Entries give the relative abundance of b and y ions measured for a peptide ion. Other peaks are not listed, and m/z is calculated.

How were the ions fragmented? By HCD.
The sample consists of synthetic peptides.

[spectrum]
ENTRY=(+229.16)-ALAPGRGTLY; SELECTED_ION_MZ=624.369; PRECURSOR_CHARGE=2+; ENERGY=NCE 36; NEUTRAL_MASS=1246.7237
# mass;Relative;annotation
947.531;63;y9
834.447;43;y8
763.410;53;y7
639.403;17;b5
609.336;4;y5
533.832;17;b9 2+
485.328;100;b3
477.290;14;b8 2+
426.766;4;b7 2+
414.291;39;b2
398.256;23;b6 2+
301.207;50;b1
295.165;11;y2
182.081;8;y1

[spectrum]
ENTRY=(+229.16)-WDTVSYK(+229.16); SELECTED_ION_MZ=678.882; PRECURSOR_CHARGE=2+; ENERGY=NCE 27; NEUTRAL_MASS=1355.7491
# mass;Relative;annotation
981.488;10;b6
941.514;54;y6
826.487;70;y5
818.425;32;b5
731.393;38;b4
725.440;22;y4
632.324;39;b3
626.371;75;y3
539.339;36;y2
531.276;100;b2
471.261;1;y6 2+
416.250;35;b1
376.276;57;y1

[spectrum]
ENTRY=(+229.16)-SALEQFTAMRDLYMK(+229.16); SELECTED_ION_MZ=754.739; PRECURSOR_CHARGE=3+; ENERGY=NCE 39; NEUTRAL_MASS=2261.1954
# mass;Relative;annotation
1077.578;8;b8
1006.541;18;b7
973.508;15;y14 2+
937.989;12;y13 2+
905.493;24;b6
898.491;27;y5
881.447;22;y12 2+
878.451;14;b13 2+
816.926;26;y11 2+
796.919;8;b12 2+
783.464;38;y4
758.425;67;b5
752.896;9;y10 2+
740.377;72;b11 2+
682.863;15;b10 2+
679.362;10;y9 2+
670.380;49;y3
630.366;67;b4
628.838;8;y8 2+
593.320;8;y7 2+
527.799;5;y6 2+
507.316;61;y2
501.323;49;b3
388.239;51;b2
376.276;100;y1
317.202;41;b1

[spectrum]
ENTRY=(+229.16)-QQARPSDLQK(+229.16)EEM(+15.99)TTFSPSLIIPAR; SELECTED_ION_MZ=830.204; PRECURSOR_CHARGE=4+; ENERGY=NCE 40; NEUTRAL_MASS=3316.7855
# mass;Relative;annotation
1302.742;12;y12
1253.680;6;b9
1201.694;35;y11
1125.621;4;b8
1109.581;4;b15 2+
1100.646;32;y10
1059.057;5;b14 2+
1012.537;18;b7
953.578;47;y9
935.015;15;b12 2+
879.451;4;b19 3+
870.494;7;b11 2+
866.546;100;y8
854.435;3;y15 2+
818.090;6;b17 3+
805.973;3;b10 2+
789.079;3;b16 3+
769.493;41;y7
740.056;6;b15 3+
725.392;4;y13 2+
713.426;12;b4
706.374;6;b14 3+
682.461;22;y6
672.691;3;b13 3+
627.344;8;b9 2+
623.679;28;b12 3+
580.665;13;b11 3+
569.377;39;y5
563.314;4;b8 2+
557.324;9;b3
537.651;3;b10 3+
506.772;68;b7 2+
486.287;16;b2
456.293;33;y4
433.777;5;y8 2+
358.229;16;b1
357.216;27;b4 2+
343.209;59;y3
246.156;2;y2
175.119;48;y1
172.108;1;y3 2+
120.081;23;immonium F

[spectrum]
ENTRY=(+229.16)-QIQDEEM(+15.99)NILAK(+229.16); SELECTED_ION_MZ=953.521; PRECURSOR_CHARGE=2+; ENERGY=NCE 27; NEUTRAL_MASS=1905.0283
# mass;Relative;annotation
1530.767;16;b11
1435.730;18;y10
1346.646;19;b9
1192.645;35;y8
1119.519;11;b7
1063.602;16;y7
972.484;19;b6
934.559;18;y6
843.441;24;b5
787.524;13;y5
714.398;100;b4
599.371;32;b3
560.397;69;y3
471.313;60;b2
447.313;71;y2
376.276;85;y1
358.229;65;b1

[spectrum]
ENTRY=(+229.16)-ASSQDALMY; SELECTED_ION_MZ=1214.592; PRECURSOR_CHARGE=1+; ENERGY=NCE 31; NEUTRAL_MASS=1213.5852
# mass;Relative;annotation
1033.519;29;b8
902.478;61;b7
789.394;69;b6
718.357;100;b5
603.330;12;b4
475.271;9;b3
388.239;10;b2
301.207;13;b1

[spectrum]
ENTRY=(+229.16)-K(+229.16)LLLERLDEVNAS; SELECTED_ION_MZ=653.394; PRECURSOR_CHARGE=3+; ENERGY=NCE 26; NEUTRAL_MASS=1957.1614
# mass;Relative;annotation
1145.580;6;y10
927.067;19;b12 2+
891.548;100;b11 2+
834.527;62;b10 2+
784.992;44;b9 2+
720.471;25;b8 2+
662.958;6;b7 2+
606.416;6;b6 2+
528.365;19;b5 2+
463.844;12;b4 2+
407.302;56;b3 2+
350.760;31;b2 2+
294.218;31;b1 2+
291.130;25;y3
177.087;69;y2
106.050;31;y1

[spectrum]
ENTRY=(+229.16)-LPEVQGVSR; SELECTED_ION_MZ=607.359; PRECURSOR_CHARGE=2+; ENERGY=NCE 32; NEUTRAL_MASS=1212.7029
# mass;Relative;annotation
1039.599;5;b8
952.567;5;b7
871.463;100;y8
853.498;11;b6
796.477;5;b5
774.410;3;y7
668.418;7;b4
645.368;15;y6
569.350;12;b3
546.299;3;y5
436.235;4;y8 2+
418.241;3;y4
343.254;69;b1
262.151;1;y2
175.119;12;y1

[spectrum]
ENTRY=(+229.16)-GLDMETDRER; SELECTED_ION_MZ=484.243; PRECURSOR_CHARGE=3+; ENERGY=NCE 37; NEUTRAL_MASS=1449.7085
# mass;Relative;annotation
991.460;8;b7
936.420;1;y7
775.386;12;b5
676.337;3;y5
646.343;21;b4
638.806;10;b9 2+
582.769;3;y9 2+
575.290;1;y4
574.284;6;b8 2+
526.227;4;y8 2+
515.303;100;b3
468.714;67;y7 2+
460.263;5;y3
403.194;3;y6 2+
400.276;12;b2
338.672;25;y5 2+
304.162;9;y2
288.148;2;y4 2+
287.192;7;b1
230.635;40;y3 2+
175.119;27;y1

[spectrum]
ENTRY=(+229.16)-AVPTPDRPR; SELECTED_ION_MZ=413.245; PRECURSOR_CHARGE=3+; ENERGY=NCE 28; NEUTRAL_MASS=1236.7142
# mass;Relative;annotation
838.453;2;y7
810.456;14;b6
741.400;1;y6
640.353;19;y5
598.376;16;b4
543.300;5;y4
532.309;8;b8 2+
483.782;8;b7 2+
469.264;6;y8 2+
428.273;7;y3
419.730;19;y7 2+
400.276;100;b2
371.204;1;y6 2+
320.680;27;y5 2+
301.207;8;b1
272.172;10;y2
214.640;73;y3 2+
175.119;13;y1

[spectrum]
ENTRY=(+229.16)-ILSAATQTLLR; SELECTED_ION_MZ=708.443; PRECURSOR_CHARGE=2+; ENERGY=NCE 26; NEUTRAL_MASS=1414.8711
# mass;Relative;annotation
1241.767;26;b10
1128.683;15;b9
1073.631;100;y10
1015.599;14;b8
960.547;54;y9
914.551;8;b7
873.515;21;y8
802.478;17;y7
786.492;7;b6
731.441;11;y6
685.445;19;b5
630.393;8;y5
614.407;16;b4
543.370;24;b3
456.338;52;b2
343.254;88;b1
175.119;45;y1

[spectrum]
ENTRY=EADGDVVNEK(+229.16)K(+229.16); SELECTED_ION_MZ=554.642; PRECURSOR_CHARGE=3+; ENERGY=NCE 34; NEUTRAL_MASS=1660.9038
# mass;Relative;annotation
766.938;3;y10 2+
731.419;35;y9 2+
673.906;20;y8 2+
645.395;13;y7 2+
587.882;36;y6 2+
538.347;100;y5 2+
488.813;75;y4 2+
431.792;12;y3 2+
376.276;8;y1
367.270;11;y2 2+
201.087;3;b2

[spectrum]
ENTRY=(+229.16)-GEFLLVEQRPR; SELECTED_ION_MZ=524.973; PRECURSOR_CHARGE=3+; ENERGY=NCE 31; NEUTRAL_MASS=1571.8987
# mass;Relative;annotation
1017.582;18;b7
897.526;3;y7
888.539;10;b6
789.471;43;b5
784.442;8;y6
699.901;16;b10 2+
685.374;13;y5
676.387;52;b4
651.374;16;b9 2+
579.343;10;y9 2+
563.303;30;b3
556.331;8;y4
505.809;3;y8 2+
449.267;4;y7 2+
416.234;10;b2
392.725;5;y6 2+
343.191;4;y5 2+
278.669;100;y4 2+
272.172;18;y2
175.119;10;y1